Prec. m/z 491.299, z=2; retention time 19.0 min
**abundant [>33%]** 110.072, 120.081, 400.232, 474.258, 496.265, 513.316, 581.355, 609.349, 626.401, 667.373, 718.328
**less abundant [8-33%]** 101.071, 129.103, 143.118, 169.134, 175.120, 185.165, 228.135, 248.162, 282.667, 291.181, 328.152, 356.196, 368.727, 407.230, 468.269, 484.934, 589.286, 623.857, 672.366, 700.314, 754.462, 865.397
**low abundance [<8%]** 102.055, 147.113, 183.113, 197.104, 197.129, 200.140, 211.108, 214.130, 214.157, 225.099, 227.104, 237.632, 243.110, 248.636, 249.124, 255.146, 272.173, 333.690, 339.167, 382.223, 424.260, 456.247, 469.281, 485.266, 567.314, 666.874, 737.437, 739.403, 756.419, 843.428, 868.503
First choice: LNQILGAPR (0.99)
Theoretical neutral mass: 980.5767 Da
Intensity explained: 25%
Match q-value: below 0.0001
From protein: Flagellar protein FliL (DVU_0047, Q72G16)
Residues: 151-159
Organism: Nitratidesulfovibrio vulgaris
Assigned peaks: 101.071 imm Q; 175.120 y1; 200.140 a2; 211.108 b2-NH3; 228.135 b2; 255.146 y2-NH3; 272.173 y2; 339.167 b3-NH3; 356.196 b3; 400.232 y4; 469.281 b4; 513.316 y5; 626.401 y6; 737.437 y7-NH3; 754.462 y7; 868.503 y8
Likely also present: GRPANIFEDPETK (3+), giving 147.113 y1; 214.130 b2; 248.162 y2; 382.223 b4; 474.258 y4; 496.265 b5; 589.286 y5; 609.349 b6; 718.328 y6; 756.419 b7; 865.397 y7

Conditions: The study's record names Nitratidesulfovibrio vulgaris str. Hildenborough and Methanococcus maripaludis S2. Sample conditions: material: whole cells; medium: CCMA medium, anaerobic, 37 °C; time: stationary phase. Proteolysis was carried out with trypsin. Acquisition details: instrument Orbitrap Exploris 480, fragmentation HCD.